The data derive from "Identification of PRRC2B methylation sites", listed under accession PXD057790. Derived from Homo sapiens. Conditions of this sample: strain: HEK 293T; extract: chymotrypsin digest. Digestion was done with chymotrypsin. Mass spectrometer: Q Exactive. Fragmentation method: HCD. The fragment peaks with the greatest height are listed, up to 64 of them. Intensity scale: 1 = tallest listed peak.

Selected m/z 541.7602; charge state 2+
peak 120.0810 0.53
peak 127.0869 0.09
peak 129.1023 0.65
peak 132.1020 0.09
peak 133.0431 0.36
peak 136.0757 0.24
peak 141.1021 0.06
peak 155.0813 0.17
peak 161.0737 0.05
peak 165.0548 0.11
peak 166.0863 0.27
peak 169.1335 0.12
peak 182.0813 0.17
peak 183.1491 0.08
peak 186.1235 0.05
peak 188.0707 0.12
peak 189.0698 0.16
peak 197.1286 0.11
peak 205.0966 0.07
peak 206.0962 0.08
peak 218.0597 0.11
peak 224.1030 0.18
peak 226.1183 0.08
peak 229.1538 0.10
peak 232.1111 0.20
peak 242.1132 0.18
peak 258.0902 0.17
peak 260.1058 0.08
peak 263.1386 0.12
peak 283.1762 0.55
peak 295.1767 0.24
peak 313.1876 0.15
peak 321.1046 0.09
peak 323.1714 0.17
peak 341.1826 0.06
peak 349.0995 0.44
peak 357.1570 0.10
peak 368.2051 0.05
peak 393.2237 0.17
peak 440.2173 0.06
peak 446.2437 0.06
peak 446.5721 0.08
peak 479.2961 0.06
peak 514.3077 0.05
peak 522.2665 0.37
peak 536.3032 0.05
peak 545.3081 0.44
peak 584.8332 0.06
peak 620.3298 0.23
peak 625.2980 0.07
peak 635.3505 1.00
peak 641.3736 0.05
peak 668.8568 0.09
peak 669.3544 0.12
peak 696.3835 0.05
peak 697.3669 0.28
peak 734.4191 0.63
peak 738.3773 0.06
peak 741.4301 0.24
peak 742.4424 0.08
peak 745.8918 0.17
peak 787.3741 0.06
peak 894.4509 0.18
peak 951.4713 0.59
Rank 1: MGC(cam)VIERAF (99%)
Modified residues: carbamidomethylation on C3
Molecular formula: C46H75N13O13S2
Precursor mass error: +0.9 ppm
Matched intensity: 41%
Cleavages seen: 7 of 8
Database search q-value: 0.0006
Precursor neutral mass: 1081.506 Da
Specificity: one end was not made by the enzyme
Order not shown by the fragments: R7-A8
Peak annotations: 635.3505 [y5], 734.4191 [y6], 951.4713 [y8], 120.0810 [immonium F], 349.0995 [b3], 522.2665 [y4], 133.0431 [immonium C(cam)], 166.0863 [y1], 894.4509 [y7], 393.2237 [y3], 189.0698 [b2], 321.1046 [a3], 161.0737 [a2]